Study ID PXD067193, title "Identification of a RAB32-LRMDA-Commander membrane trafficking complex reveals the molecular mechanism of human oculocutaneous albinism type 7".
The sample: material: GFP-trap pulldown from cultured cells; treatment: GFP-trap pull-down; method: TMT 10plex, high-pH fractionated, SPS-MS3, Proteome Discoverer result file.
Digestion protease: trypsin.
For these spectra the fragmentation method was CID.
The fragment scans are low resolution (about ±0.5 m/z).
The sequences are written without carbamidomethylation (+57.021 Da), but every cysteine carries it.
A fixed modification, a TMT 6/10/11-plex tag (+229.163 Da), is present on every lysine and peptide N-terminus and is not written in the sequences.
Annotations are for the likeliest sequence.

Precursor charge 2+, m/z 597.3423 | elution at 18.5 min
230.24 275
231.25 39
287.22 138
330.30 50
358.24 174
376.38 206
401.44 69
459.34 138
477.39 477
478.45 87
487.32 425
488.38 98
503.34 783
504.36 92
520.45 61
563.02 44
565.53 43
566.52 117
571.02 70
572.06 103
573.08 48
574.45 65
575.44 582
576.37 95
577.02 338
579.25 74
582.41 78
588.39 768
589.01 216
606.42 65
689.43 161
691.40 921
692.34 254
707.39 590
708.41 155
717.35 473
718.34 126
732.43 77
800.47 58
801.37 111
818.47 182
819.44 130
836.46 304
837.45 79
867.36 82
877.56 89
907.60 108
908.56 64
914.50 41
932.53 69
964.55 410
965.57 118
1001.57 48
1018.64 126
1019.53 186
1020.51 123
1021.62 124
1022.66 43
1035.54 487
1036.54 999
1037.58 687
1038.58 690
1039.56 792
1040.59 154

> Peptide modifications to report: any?
No reportable modification.

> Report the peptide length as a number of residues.
7 residues in total.

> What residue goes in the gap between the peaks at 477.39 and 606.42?
Here the gap is 129.03, a match for glutamate (E) with its residue mass of 129.04.

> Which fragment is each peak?
y1 +K 376.38
y2 +T 477.39
y3 +E 606.42
y4 +T 707.39
y5 +E 836.46
y6 +A 907.60
b1 +G 287.22
b2 +A 358.24
b3 +E 487.32
b5 +TE 717.35
b6 +T 818.47
b6-H2O 800.47
a2 330.30
a3 or y2-H2O 459.34
y4-H2O or a5 689.43
y2 isotope 478.45
b3 isotope 488.38
y4 isotope 708.41
b5 isotope 718.34
y5 isotope 837.45
y6 isotope 908.56

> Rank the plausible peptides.
GAETETK
Probability: 99%

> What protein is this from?
FYVE, RhoGEF and PH domain-containing protein 4 (FGD4, Q96M96), residues 171 to 177.

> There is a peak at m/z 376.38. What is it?
mz=376.38; ion=y1; description=the last residue (K), charge 1+

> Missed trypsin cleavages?
None present.